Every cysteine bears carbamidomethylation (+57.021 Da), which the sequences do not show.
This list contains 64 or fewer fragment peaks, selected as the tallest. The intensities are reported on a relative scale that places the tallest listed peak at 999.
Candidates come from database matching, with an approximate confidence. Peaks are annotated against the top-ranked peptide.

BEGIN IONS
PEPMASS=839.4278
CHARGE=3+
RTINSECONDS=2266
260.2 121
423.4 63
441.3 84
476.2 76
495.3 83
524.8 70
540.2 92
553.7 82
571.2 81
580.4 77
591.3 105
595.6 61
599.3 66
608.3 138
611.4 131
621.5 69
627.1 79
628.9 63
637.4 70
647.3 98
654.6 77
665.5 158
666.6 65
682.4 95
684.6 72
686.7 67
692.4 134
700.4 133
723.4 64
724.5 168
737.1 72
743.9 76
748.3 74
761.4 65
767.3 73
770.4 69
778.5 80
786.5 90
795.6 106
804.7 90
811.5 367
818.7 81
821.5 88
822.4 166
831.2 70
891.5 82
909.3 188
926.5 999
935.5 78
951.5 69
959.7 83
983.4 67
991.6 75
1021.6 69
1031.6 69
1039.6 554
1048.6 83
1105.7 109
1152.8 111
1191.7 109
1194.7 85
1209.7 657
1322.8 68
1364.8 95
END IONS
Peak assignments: 611.4 y5 | 724.5 y6 | 811.5 y7 | 1039.6 y9 | 1152.8 y10 | 1209.7 y11 | 1322.8 y12 | 909.3 y17^2 | 959.7 y18^2 | 260.2 b2 | 599.3 b5 | 700.4 b6 | 1194.7 b11 | 654.6 b12^2 | 1364.8 b13 | 1021.6 y9-H2O | 1191.7 y11-H2O | 682.4 b6-H2O | 926.5 y8 or b8
ID: VCPIETPEGPNIGLIN[Deamidated]SLATYTR
Match confidence: 99%
Precursor error: -0.5 ppm
Intensity explained: 52%
Bonds covered: 10 of 22
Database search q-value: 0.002
Precursor neutral mass: 2515.262 Da
Stretches of unproven order: V1-C2, P3-E5, P7-N11, I15-N16, A19-R23

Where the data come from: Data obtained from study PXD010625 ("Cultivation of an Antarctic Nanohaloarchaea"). Experimental condition: run type: fraction series; organism: Candidatus Nanohaloarchaeum antarcticus with Halorubrum lacusprofundi (enrichment co-culture); material: cells (whole cell protein extract); extract: SDS-PAGE gel slice, in-gel trypsin digest; fraction: gel slice 175-315 kDa. Enzyme used for proteolysis: trypsin. Run on Orbitrap Fusion Lumos. MS2 resolution: low (0.5 m/z tolerance).